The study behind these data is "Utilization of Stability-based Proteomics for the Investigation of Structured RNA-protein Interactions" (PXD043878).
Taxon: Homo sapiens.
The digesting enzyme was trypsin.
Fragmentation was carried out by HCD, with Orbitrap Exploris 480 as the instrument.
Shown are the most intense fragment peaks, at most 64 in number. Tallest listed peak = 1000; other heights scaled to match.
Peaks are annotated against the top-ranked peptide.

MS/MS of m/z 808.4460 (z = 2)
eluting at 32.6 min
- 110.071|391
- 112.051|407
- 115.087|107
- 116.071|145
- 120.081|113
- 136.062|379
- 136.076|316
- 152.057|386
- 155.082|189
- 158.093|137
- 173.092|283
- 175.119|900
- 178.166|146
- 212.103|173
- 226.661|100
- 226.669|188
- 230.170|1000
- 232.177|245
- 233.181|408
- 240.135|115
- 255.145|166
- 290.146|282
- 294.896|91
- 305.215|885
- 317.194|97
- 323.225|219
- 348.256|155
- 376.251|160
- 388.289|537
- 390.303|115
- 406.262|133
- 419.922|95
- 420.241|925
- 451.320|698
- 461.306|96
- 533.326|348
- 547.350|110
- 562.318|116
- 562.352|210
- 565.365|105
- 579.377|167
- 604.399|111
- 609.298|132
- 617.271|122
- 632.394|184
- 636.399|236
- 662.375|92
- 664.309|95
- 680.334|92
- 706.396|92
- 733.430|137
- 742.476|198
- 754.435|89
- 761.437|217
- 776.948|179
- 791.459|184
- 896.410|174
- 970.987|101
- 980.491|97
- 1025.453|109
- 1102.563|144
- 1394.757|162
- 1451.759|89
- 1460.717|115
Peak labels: 451.320 y1+ +K(+304.21), 579.377 y2+ +Q, 420.241 b1+ +(+304.21)-D, 533.326 b2+ +L, 632.394 b3+ +V, 761.437 b4+ +E, 562.352 y2-NH3+, 791.459 y4-CH4SO+, 604.399 a3+, 305.215 cleaved tag
Leading candidate: (+304.21)-DLVEM(+15.99)EQK(+304.21), almost certain, 99%
Modifications: a TMTpro tag on the N-terminus, oxidation on M5 and a TMTpro tag on K8; Calculated mass: 1614.8784 Da; Precursor mass error: -0.6 ppm; Explained intensity: 26%; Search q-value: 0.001; Protein: Golgin subfamily B member 1 (GOLGB1, Q14789); Taxon: Homo sapiens; Order taken from the database: M5-E6